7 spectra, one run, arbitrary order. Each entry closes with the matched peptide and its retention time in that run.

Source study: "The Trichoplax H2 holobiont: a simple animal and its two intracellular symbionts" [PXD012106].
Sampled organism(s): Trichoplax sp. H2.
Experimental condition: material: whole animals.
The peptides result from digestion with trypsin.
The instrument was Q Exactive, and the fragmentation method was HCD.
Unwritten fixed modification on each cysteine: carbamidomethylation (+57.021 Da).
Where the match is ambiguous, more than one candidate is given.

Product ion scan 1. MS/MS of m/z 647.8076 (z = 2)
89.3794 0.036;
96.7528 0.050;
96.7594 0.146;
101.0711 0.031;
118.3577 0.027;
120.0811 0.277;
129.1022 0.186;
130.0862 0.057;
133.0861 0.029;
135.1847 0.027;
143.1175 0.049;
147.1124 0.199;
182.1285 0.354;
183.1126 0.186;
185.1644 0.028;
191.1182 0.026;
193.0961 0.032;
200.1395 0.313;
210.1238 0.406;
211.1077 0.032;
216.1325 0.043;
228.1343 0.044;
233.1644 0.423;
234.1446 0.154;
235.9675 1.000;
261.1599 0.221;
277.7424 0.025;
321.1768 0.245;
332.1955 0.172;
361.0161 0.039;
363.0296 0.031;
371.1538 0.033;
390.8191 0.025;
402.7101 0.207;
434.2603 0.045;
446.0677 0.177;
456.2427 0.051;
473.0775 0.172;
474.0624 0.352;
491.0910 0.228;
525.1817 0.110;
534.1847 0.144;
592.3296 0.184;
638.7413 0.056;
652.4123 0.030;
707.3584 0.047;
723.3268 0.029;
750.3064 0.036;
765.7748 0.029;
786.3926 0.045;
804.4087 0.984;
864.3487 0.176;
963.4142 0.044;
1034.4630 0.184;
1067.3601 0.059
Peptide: LFAVNCNEAEK
Confidence: 0.99
Ion assignments:
89.3794 0.036 ?;
96.7528 0.050 ?;
96.7594 0.146 ?;
101.0711 0.031 ?;
118.3577 0.027 ?;
120.0811 0.277 immonium F;
129.1022 0.186 y(1)-18;
130.0862 0.057 y(1)-17;
133.0861 0.029 ?;
135.1847 0.027 ?;
143.1175 0.049 ?;
147.1124 0.199 y(1);
182.1285 0.354 ?;
183.1126 0.186 ?;
185.1644 0.028 ?;
191.1182 0.026 ?;
193.0961 0.032 ?;
200.1395 0.313 ?;
210.1238 0.406 ?;
211.1077 0.032 ?;
216.1325 0.043 ?;
228.1343 0.044 ?;
233.1644 0.423 a(2);
234.1446 0.154 ?;
235.9675 1.000 ?;
261.1599 0.221 b(2);
277.7424 0.025 ?;
321.1768 0.245 ?;
332.1955 0.172 b(3);
361.0161 0.039 ?;
363.0296 0.031 ?;
371.1538 0.033 ?;
390.8191 0.025 ?;
402.7101 0.207 ?;
434.2603 0.045 ?;
446.0677 0.177 ?;
456.2427 0.051 ?;
473.0775 0.172 ?;
474.0624 0.352 ?;
491.0910 0.228 ?;
525.1817 0.110 ?;
534.1847 0.144 ?;
592.3296 0.184 ?;
638.7413 0.056 ?;
652.4123 0.030 ?;
707.3584 0.047 ?;
723.3268 0.029 ?;
750.3064 0.036 y(6);
765.7748 0.029 ?;
786.3926 0.045 ?;
804.4087 0.984 ?;
864.3487 0.176 y(7);
963.4142 0.044 y(8);
1034.4630 0.184 y(9);
1067.3601 0.059 ?
RT (min): 300.2

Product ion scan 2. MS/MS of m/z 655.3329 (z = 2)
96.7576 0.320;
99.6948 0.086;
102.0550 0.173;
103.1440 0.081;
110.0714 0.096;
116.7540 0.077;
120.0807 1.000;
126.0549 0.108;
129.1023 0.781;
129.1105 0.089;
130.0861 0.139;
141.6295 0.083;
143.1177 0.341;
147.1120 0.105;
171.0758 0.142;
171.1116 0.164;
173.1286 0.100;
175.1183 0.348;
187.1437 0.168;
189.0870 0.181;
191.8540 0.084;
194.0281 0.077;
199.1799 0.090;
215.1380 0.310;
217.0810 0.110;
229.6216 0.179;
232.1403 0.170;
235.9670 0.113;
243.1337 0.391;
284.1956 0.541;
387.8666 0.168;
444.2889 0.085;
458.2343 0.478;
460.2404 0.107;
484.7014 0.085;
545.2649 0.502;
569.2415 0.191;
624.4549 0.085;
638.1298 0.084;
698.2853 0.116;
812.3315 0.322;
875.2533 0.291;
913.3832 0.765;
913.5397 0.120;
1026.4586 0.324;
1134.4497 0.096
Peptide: GLLLTNEFCSR
Confidence: 0.99
Ion assignments:
96.7576 0.320 ?;
99.6948 0.086 ?;
102.0550 0.173 immonium E;
103.1440 0.081 ?;
110.0714 0.096 ?;
116.7540 0.077 ?;
120.0807 1.000 immonium F;
126.0549 0.108 ?;
129.1023 0.781 ?;
129.1105 0.089 ?;
130.0861 0.139 ?;
141.6295 0.083 ?;
143.1177 0.341 a(2);
147.1120 0.105 ?;
171.0758 0.142 ?;
171.1116 0.164 b(2);
173.1286 0.100 ?;
175.1183 0.348 y(1);
187.1437 0.168 ?;
189.0870 0.181 ?;
191.8540 0.084 ?;
194.0281 0.077 ?;
199.1799 0.090 ?;
215.1380 0.310 ?;
217.0810 0.110 ?;
229.6216 0.179 ?;
232.1403 0.170 ?;
235.9670 0.113 ?;
243.1337 0.391 ?;
284.1956 0.541 b(3);
387.8666 0.168 ?;
444.2889 0.085 ?;
458.2343 0.478 ?;
460.2404 0.107 ?;
484.7014 0.085 ?;
545.2649 0.502 ?;
569.2415 0.191 y(4);
624.4549 0.085 ?;
638.1298 0.084 ?;
698.2853 0.116 y(5);
812.3315 0.322 y(6);
875.2533 0.291 ?;
913.3832 0.765 y(7);
913.5397 0.120 ?;
1026.4586 0.324 y(8);
1134.4497 0.096 ?
RT (min): 363.6

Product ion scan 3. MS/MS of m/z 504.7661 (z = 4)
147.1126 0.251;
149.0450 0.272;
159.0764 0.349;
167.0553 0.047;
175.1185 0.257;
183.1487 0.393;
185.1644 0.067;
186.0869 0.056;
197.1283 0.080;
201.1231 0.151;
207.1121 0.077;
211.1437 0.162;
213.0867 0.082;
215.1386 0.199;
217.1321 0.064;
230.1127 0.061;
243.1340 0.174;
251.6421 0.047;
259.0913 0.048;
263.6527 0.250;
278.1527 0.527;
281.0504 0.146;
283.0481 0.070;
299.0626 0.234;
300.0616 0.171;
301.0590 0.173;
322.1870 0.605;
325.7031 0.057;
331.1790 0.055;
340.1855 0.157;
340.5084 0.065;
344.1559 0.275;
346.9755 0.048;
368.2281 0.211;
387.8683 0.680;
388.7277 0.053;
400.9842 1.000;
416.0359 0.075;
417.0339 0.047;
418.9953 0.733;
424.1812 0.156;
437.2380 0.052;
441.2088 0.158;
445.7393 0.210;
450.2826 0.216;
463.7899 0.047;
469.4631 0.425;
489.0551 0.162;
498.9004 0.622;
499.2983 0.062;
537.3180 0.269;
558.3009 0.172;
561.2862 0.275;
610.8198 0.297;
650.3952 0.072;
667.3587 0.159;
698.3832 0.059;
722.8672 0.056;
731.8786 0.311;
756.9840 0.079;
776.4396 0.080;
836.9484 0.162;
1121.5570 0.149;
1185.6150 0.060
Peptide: SAANPIEIVTEDKRVDMK
Confidence: 0.99
Ion assignments:
147.1126 0.251 y(1);
149.0450 0.272 ?;
159.0764 0.349 b(2);
167.0553 0.047 ?;
175.1185 0.257 ?;
183.1487 0.393 ?;
185.1644 0.067 ?;
186.0869 0.056 ?;
197.1283 0.080 ?;
201.1231 0.151 ?;
207.1121 0.077 ?;
211.1437 0.162 ?;
213.0867 0.082 ?;
215.1386 0.199 ?;
217.1321 0.064 ?;
230.1127 0.061 b(3);
243.1340 0.174 ?;
251.6421 0.047 ?;
259.0913 0.048 ?;
263.6527 0.250 ?;
278.1527 0.527 y(2);
281.0504 0.146 ?;
283.0481 0.070 ?;
299.0626 0.234 ?;
300.0616 0.171 ?;
301.0590 0.173 ?;
322.1870 0.605 ?;
325.7031 0.057 ?;
331.1790 0.055 ?;
340.1855 0.157 internal PIE;
340.5084 0.065 ?;
344.1559 0.275 b(4);
346.9755 0.048 ?;
368.2281 0.211 ?;
387.8683 0.680 ?;
388.7277 0.053 y(6)(2+);
400.9842 1.000 ?;
416.0359 0.075 ?;
417.0339 0.047 ?;
418.9953 0.733 ?;
424.1812 0.156 b(5)-17;
437.2380 0.052 y(7)-18(2+);
441.2088 0.158 b(5);
445.7393 0.210 ?;
450.2826 0.216 ?;
463.7899 0.047 ?;
469.4631 0.425 ?;
489.0551 0.162 ?;
498.9004 0.622 ?;
499.2983 0.062 internal DKRV;
537.3180 0.269 ?;
558.3009 0.172 y(14)(3+);
561.2862 0.275 y(9)(2+);
610.8198 0.297 y(10)(2+);
650.3952 0.072 ?;
667.3587 0.159 y(11)(2+);
698.3832 0.059 ?;
722.8672 0.056 y(12)-18(2+);
731.8786 0.311 y(12)(2+);
756.9840 0.079 ?;
776.4396 0.080 y(6);
836.9484 0.162 y(14)(2+);
1121.5570 0.149 y(9);
1185.6150 0.060 ?
RT (min): 378.8

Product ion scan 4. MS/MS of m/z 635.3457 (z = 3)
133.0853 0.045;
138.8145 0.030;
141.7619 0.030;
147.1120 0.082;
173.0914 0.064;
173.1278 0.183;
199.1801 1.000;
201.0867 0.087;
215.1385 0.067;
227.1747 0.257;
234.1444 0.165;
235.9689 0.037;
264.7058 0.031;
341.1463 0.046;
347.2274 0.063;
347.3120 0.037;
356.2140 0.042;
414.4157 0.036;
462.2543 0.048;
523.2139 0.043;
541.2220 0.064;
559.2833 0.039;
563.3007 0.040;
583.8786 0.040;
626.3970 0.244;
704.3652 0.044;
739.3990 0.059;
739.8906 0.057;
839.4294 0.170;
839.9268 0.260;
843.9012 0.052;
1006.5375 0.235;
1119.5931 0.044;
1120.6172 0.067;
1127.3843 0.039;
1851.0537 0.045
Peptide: IIEAAEGTISIDKTDISK
Confidence: 0.99
Ion assignments:
133.0853 0.045 ?;
138.8145 0.030 ?;
141.7619 0.030 ?;
147.1120 0.082 y(1);
173.0914 0.064 internal EA-28;
173.1278 0.183 ?;
199.1801 1.000 a(2);
201.0867 0.087 internal EA;
215.1385 0.067 internal TI;
227.1747 0.257 b(2);
234.1444 0.165 y(2);
235.9689 0.037 ?;
264.7058 0.031 ?;
341.1463 0.046 ?;
347.2274 0.063 y(3);
347.3120 0.037 ?;
356.2140 0.042 b(3);
414.4157 0.036 ?;
462.2543 0.048 y(4);
523.2139 0.043 ?;
541.2220 0.064 ?;
559.2833 0.039 ?;
563.3007 0.040 y(5);
583.8786 0.040 ?;
626.3970 0.244 ?;
704.3652 0.044 ?;
739.3990 0.059 ?;
739.8906 0.057 ?;
839.4294 0.170 y(16)(2+);
839.9268 0.260 y(16)(2+) 13C;
843.9012 0.052 ?;
1006.5375 0.235 y(9);
1119.5931 0.044 ?;
1120.6172 0.067 ?;
1127.3843 0.039 ?;
1851.0537 0.045 ?
RT (min): 347.9

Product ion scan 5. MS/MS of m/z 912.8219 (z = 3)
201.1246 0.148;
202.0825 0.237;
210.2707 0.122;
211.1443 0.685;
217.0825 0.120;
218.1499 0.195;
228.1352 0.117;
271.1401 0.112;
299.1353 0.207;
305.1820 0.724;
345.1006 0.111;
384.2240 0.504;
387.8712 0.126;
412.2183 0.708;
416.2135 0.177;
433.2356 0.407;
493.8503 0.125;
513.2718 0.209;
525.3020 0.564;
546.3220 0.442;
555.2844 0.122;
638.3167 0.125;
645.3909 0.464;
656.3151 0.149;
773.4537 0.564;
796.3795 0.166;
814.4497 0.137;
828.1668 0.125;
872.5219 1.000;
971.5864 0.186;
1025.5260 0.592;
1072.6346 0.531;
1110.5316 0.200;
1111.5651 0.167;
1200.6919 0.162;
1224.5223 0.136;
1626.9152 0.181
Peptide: SNPLIQNDDLPLSEQTVVQVLQSAK
Confidence: 0.99
Ion assignments:
201.1246 0.148 y(2)-17;
202.0825 0.237 b(2);
210.2707 0.122 ?;
211.1443 0.685 internal PL;
217.0825 0.120 internal SE;
218.1499 0.195 y(2);
228.1352 0.117 internal VQ;
271.1401 0.112 a(3);
299.1353 0.207 b(3);
305.1820 0.724 y(3);
345.1006 0.111 internal NDD;
384.2240 0.504 a(4);
387.8712 0.126 ?;
412.2183 0.708 b(4);
416.2135 0.177 y(4)-17;
433.2356 0.407 y(4);
493.8503 0.125 ?;
513.2718 0.209 ?;
525.3020 0.564 b(5);
546.3220 0.442 y(5);
555.2844 0.122 ?;
638.3167 0.125 ?;
645.3909 0.464 y(6);
656.3151 0.149 ?;
773.4537 0.564 y(7);
796.3795 0.166 ?;
814.4497 0.137 ?;
828.1668 0.125 ?;
872.5219 1.000 y(8);
971.5864 0.186 y(9);
1025.5260 0.592 ?;
1072.6346 0.531 y(10);
1110.5316 0.200 b(10);
1111.5651 0.167 ?;
1200.6919 0.162 y(11);
1224.5223 0.136 ?;
1626.9152 0.181 y(15)
RT (min): 398.6

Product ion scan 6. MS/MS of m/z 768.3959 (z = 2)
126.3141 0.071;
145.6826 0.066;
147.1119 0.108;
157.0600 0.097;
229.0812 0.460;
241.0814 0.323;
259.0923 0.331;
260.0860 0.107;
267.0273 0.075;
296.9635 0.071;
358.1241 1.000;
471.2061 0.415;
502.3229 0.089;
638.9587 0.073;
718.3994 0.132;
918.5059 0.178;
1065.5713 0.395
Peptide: [Acetyl]-GEEIFSLESLLEK
Confidence: 0.99
Ion assignments:
126.3141 0.071 ?;
145.6826 0.066 ?;
147.1119 0.108 y(1);
157.0600 0.097 ?;
229.0812 0.460 b(2);
241.0814 0.323 internal EE-18;
259.0923 0.331 internal EE;
260.0860 0.107 ?;
267.0273 0.075 ?;
296.9635 0.071 ?;
358.1241 1.000 b(3);
471.2061 0.415 b(4);
502.3229 0.089 y(4);
638.9587 0.073 ?;
718.3994 0.132 y(6);
918.5059 0.178 y(8);
1065.5713 0.395 y(9)
RT (min): 414.9

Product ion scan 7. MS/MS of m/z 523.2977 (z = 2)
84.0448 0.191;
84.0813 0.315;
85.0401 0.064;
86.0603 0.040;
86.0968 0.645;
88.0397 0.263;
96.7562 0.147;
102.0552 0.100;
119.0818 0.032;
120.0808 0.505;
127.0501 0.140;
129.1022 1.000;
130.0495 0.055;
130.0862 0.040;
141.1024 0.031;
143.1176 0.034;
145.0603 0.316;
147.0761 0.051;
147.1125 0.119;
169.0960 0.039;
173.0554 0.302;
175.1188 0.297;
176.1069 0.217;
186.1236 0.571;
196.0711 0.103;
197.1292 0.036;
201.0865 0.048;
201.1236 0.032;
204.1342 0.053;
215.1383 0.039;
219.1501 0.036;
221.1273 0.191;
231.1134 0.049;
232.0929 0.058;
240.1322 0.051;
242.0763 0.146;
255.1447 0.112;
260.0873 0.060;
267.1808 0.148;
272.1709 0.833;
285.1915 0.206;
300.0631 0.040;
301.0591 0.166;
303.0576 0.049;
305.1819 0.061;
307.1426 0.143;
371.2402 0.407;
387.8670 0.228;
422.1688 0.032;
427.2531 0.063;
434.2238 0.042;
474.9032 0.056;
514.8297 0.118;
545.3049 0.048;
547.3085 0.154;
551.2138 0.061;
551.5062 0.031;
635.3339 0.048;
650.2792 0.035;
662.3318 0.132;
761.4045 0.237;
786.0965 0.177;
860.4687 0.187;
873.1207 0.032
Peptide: GKVVDIETGK
Confidence: 0.99
Ion assignments:
84.0448 0.191 immonium E-18;
84.0813 0.315 immonium K-17;
85.0401 0.064 ?;
86.0603 0.040 ?;
86.0968 0.645 immonium L/I;
88.0397 0.263 immonium D;
96.7562 0.147 ?;
102.0552 0.100 immonium E;
119.0818 0.032 ?;
120.0808 0.505 ?;
127.0501 0.140 ?;
129.1022 1.000 y(1)-18;
130.0495 0.055 ?;
130.0862 0.040 y(1)-17;
141.1024 0.031 ?;
143.1176 0.034 ?;
145.0603 0.316 ?;
147.0761 0.051 ?;
147.1125 0.119 y(1);
169.0960 0.039 b(2)-17;
173.0554 0.302 ?;
175.1188 0.297 ?;
176.1069 0.217 ?;
186.1236 0.571 b(2);
196.0711 0.103 ?;
197.1292 0.036 ?;
201.0865 0.048 ?;
201.1236 0.032 ?;
204.1342 0.053 y(2);
215.1383 0.039 ?;
219.1501 0.036 ?;
221.1273 0.191 ?;
231.1134 0.049 ?;
232.0929 0.058 ?;
240.1322 0.051 ?;
242.0763 0.146 ?;
255.1447 0.112 ?;
260.0873 0.060 ?;
267.1808 0.148 b(3)-18;
272.1709 0.833 ?;
285.1915 0.206 b(3);
300.0631 0.040 ?;
301.0591 0.166 ?;
303.0576 0.049 ?;
305.1819 0.061 y(3);
307.1426 0.143 ?;
371.2402 0.407 ?;
387.8670 0.228 ?;
422.1688 0.032 ?;
427.2531 0.063 internal VVDI;
434.2238 0.042 y(4);
474.9032 0.056 ?;
514.8297 0.118 ?;
545.3049 0.048 ?;
547.3085 0.154 y(5);
551.2138 0.061 ?;
551.5062 0.031 ?;
635.3339 0.048 ?;
650.2792 0.035 ?;
662.3318 0.132 y(6);
761.4045 0.237 y(7);
786.0965 0.177 ?;
860.4687 0.187 y(8);
873.1207 0.032 ?
RT (min): 314.2